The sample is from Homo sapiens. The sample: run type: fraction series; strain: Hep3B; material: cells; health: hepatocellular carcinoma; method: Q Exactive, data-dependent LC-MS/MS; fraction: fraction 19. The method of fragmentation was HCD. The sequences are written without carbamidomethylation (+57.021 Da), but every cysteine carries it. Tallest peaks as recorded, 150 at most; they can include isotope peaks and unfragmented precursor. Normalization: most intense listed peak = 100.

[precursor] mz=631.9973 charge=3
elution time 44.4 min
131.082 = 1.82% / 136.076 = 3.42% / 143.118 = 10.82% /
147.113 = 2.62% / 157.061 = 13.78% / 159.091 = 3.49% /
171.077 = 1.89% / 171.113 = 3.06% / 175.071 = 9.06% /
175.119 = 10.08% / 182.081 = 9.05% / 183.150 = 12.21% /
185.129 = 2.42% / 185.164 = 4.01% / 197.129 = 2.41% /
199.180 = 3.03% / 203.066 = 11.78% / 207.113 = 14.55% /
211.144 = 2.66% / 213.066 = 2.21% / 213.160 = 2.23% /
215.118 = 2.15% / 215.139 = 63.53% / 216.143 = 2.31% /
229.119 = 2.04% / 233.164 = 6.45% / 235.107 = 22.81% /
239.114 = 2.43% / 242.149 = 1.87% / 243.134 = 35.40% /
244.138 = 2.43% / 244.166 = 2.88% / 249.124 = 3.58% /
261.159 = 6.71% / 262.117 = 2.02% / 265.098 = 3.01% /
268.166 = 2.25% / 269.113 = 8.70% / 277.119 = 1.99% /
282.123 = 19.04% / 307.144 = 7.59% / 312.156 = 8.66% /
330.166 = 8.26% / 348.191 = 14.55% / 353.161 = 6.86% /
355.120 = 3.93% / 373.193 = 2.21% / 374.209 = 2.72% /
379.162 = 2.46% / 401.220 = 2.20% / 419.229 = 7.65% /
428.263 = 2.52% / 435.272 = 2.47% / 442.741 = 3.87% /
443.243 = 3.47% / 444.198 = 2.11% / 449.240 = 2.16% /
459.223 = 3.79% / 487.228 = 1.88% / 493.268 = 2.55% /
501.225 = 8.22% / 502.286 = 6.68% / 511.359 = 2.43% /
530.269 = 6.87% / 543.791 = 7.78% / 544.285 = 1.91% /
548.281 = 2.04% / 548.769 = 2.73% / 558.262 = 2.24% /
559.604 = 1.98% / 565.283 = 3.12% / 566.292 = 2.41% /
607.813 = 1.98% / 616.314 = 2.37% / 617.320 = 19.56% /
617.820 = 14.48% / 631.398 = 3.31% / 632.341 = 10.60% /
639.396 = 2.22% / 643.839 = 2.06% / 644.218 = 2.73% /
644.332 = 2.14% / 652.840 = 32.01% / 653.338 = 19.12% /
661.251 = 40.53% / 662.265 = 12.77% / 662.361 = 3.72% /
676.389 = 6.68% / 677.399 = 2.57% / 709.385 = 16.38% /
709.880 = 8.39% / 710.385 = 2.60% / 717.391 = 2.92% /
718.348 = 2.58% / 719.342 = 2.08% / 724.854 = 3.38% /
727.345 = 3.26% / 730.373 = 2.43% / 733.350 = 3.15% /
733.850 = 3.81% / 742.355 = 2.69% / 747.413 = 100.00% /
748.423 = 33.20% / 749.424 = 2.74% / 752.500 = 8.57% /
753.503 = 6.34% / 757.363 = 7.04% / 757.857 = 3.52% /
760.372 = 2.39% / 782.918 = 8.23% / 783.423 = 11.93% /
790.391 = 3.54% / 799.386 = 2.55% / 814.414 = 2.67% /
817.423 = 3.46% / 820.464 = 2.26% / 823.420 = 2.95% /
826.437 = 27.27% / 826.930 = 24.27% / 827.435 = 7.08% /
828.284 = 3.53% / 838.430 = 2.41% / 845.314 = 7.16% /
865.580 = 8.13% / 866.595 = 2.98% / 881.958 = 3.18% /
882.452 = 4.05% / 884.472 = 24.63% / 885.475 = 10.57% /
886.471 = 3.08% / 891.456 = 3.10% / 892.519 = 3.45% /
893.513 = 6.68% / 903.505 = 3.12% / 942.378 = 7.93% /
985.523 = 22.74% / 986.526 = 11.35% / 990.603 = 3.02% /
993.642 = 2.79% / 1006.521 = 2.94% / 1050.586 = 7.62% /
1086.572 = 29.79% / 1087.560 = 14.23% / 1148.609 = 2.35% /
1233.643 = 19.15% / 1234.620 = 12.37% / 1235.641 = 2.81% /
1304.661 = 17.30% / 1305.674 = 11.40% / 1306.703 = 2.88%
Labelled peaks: 175.119 is y1, 435.272 is y3, 747.413 is y6, 374.209 is y6^2, 884.472 is y7, 442.741 is y7^2, 985.523 is y8, 493.268 is y8^2, 1086.572 is y9, 543.791 is y9^2, 1233.643 is y10, 617.320 is y10^2, 1304.661 is y11, 652.840 is y11^2, 709.385 is y12^2, 782.918 is y13^2, 826.437 is y14^2, 243.134 is b2, 330.166 is b3, 730.373 is b13^2, 643.839 is y11-18^2, 644.332 is y11-17^2, 817.423 is y14-18^2, 881.958 is y15-18^2, 882.452 is y15-17^2, 312.156 is b3-18, 459.223 is b4-18, 891.456 is b8-18, 565.283 is b10-18^2, 215.139 is a2, 185.129 is internal LA, 207.113 is internal SF-28, 233.164 is internal FL-28, 235.107 is internal SF, 239.114 is internal TH, 249.124 is internal FT, 261.159 is internal FL, 348.191 is internal SFL, 419.229 is internal SFLA, 487.228 is internal FTTH, 216.143 is a2+i, 244.138 is b2+i, 443.243 is y7^2+i, 617.820 is y10^2+i, 653.338 is y11^2+i, 748.423 is y6+i, 749.424 is y6+2i, 783.423 is y13^2+i, 885.475 is y7+i, 886.471 is y7+2i, 986.526 is y8+i, 1305.674 is y11+i
Candidate sequences:
* LESFLAFTTHPSQFLR, 0.99
Formula: C89H132N22O24
Calculated mass: 1892.9785 Da
Error: -4.4 ppm
Backbone bonds with an ion: 11 of 15
From protein: Exportin-5 (XPO5, Q9HAV4)
Location: 353-368
Organism: Homo sapiens